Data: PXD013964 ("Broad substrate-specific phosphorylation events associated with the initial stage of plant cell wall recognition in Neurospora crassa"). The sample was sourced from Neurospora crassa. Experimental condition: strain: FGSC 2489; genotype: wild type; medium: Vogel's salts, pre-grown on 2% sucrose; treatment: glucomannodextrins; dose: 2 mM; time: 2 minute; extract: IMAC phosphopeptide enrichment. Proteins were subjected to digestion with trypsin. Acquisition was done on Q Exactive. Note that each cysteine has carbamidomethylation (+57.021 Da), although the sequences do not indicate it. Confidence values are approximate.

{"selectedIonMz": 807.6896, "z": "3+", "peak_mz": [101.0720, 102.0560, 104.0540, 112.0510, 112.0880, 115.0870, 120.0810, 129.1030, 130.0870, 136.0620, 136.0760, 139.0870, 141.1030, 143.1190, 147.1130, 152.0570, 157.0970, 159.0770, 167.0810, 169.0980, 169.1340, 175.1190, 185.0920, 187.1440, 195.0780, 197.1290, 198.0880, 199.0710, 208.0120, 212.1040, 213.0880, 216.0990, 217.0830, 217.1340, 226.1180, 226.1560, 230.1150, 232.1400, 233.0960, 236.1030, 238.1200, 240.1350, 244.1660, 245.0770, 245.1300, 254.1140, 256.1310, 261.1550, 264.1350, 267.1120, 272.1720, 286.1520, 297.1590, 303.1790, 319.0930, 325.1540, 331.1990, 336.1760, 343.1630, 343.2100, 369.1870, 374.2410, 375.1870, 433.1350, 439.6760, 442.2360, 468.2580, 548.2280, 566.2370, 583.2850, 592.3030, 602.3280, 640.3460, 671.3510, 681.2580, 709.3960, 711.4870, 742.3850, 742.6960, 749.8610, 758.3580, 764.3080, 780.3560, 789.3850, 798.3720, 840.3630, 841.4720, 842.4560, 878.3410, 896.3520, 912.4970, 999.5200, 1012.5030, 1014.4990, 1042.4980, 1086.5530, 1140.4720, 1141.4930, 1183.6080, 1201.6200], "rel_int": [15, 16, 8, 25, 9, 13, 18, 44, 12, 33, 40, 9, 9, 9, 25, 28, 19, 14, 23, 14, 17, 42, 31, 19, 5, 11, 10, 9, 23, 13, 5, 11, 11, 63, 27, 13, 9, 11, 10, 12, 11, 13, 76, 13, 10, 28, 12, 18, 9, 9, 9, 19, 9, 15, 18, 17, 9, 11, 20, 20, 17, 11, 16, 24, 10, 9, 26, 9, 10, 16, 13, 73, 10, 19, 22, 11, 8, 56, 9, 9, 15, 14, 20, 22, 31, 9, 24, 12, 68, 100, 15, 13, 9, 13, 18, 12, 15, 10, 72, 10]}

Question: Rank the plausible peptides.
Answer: RET[Phospho]VDTNPFPSSAVAS[Phospho]PTTAGR
ID confidence: 0.99

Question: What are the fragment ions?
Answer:
896.3520: b7
602.3280: y6
1183.6080: y13-H3PO4
878.3410: b7-H2O
742.3850: y8-H3PO4
175.1190: y1
798.3720: b7-H3PO4
468.2580: b4-H3PO4
681.2580: b5
343.1630: PSSA internal
286.1520: b2
671.3510: y7-H3PO4
1042.4980: b9-H3PO4
120.0810: F immonium
369.1870: b3-H3PO4
583.2850: b5-H3PO4
102.0560: E immonium
1140.4720: b9
303.1790: y3
912.4970: y10-H3PO4
764.3080: b6-H2O
999.5200: y11-H3PO4
592.3030: y13-H3PO4++
212.1040: TAG-H2O internal
1086.5530: y12-H3PO4
336.1760: y7-H3PO4++
232.1400: y2
439.6760: b7-H2O++
566.2370: b4
548.2280: b4-H2O
230.1150: TAG internal
840.3630: y8
112.0880: R-NH3 immonium